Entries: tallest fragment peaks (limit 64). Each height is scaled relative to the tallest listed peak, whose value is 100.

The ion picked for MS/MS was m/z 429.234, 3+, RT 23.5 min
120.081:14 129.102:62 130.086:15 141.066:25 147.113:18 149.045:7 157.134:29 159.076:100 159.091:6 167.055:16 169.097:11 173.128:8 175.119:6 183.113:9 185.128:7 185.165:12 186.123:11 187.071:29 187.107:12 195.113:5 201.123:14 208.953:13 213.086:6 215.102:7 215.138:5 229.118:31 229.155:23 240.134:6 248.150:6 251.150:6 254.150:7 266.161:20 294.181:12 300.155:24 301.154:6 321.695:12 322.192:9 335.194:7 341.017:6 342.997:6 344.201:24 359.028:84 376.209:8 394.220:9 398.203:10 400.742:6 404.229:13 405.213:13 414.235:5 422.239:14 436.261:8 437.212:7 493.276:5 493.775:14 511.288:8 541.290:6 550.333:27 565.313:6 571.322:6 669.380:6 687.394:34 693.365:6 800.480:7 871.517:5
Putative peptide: DALDAIHKQFK 99%
Mods: none
Formula: C58H92N16O17
Calculated monoisotopic mass: 1284.6826 Da
Matched intensity: 48%
Backbone bonds with an ion: 9 of 10
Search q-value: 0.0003
Neutral mass: 1284.680 Da
Fragment annotation:
120.081 → imm(F)
129.102 → y(1)-H2O
130.086 → y(1)-NH3
147.113 → y(1)
159.076 → a(2)
187.071 → b(2)
294.181 → y(2)
300.155 → b(3)
344.201 → y(5)^2
394.220 → HKQ internal
400.742 → y(6)^2
404.229 → y(3)-H2O
405.213 → y(3)-NH3
422.239 → y(3)
436.261 → y(7)^2
437.212 → DAIH internal
493.775 → y(8)^2
541.290 → HKQF internal
550.333 → y(4)
687.394 → y(5)
800.480 → y(6)
871.517 → y(7)

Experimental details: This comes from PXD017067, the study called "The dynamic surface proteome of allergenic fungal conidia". Conditions of this sample: organism: Alternaria alternata; material: resting conidia. The proteins underwent trypsin digestion. The spectra were recorded on Q Exactive.